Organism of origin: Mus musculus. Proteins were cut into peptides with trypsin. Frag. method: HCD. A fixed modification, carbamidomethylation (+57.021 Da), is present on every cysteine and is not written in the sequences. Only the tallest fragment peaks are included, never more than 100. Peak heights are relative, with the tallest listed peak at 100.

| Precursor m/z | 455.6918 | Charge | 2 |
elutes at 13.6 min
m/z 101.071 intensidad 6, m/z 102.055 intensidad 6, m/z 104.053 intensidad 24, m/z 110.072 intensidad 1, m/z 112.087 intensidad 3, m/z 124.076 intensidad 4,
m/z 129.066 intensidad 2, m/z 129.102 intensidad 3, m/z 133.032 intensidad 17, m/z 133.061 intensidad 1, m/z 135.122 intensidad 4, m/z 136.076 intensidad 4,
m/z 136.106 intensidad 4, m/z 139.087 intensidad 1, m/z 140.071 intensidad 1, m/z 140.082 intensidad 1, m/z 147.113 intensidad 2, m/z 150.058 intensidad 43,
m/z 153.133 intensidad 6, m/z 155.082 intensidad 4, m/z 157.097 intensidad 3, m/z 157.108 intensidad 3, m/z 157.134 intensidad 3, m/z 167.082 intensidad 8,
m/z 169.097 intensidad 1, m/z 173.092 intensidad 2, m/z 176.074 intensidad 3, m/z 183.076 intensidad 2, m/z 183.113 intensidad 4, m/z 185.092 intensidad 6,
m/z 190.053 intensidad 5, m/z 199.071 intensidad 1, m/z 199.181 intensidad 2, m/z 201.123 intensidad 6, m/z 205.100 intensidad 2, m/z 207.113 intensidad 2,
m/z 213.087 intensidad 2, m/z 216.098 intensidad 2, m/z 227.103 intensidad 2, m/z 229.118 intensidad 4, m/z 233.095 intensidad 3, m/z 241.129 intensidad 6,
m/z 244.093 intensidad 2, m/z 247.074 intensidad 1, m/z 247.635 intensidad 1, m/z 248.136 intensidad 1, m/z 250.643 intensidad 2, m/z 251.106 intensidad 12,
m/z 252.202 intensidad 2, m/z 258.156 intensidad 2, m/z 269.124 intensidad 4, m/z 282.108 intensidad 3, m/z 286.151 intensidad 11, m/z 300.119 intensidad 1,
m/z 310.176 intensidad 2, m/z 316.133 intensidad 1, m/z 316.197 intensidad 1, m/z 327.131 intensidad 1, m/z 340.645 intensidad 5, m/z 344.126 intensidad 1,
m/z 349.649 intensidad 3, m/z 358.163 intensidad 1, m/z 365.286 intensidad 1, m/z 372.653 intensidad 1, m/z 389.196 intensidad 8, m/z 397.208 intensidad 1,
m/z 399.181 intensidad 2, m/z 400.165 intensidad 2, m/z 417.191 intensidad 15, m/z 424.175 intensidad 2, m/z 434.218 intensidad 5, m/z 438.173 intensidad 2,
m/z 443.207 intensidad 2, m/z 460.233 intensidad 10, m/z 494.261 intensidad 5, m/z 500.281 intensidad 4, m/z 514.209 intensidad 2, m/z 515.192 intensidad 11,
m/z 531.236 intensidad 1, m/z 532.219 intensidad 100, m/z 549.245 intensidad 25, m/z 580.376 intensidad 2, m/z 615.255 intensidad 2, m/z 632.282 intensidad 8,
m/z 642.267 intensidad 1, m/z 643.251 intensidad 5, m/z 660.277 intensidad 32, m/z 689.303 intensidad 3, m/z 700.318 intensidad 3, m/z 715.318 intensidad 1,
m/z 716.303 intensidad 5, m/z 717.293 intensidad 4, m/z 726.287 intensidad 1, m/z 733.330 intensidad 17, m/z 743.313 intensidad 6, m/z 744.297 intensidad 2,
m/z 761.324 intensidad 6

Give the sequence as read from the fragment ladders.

The precursor m/z of 455.6918 at charge 2+ translates to a neutral mass of 909.369 Da.

b ladder (N-terminus first), start = proton (1.007):
b2 286.151: +285.144 = tentatively E + R, or V + W, order unknown
b3 417.191: +131.040 = M
b4 532.219: +115.028 = D
b5 660.277: +128.058 = Q
b6 761.324: +101.047 = T
(MH+ - H2O) less the final b ion: 131.04 = M

Together the steps give [285.144 Da]MDQTM, with each open stretch written as its mass.

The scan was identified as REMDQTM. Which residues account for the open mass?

RE accounts for the 285.144 gap (calc. 285.144).
Peptide mass: 909.368 Da (calculated).

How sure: very high
Peaks accounted for: 101.071 -> imm(Q); 102.055 -> imm(E); 104.053 -> imm(M); 112.087 -> imm(R-NH3); 150.058 -> y1; 216.098 -> internal DQ-CO; 233.095 -> y2-H2O; 244.093 -> internal DQ; 247.074 -> internal MD; 251.106 -> y2; 258.156 -> a2; 269.124 -> b2-NH3; 286.151 -> b2; 372.653 -> b6-NH3(2+); 389.196 -> a3; 399.181 -> b3-H2O; 400.165 -> b3-NH3; 417.191 -> b3; 514.209 -> b4-H2O; 515.192 -> b4-NH3; 532.219 -> b4; 632.282 -> a5; 642.267 -> b5-H2O; 643.251 -> b5-NH3; 660.277 -> b5; 733.330 -> a6; 743.313 -> b6-H2O; 744.297 -> b6-NH3; 761.324 -> b6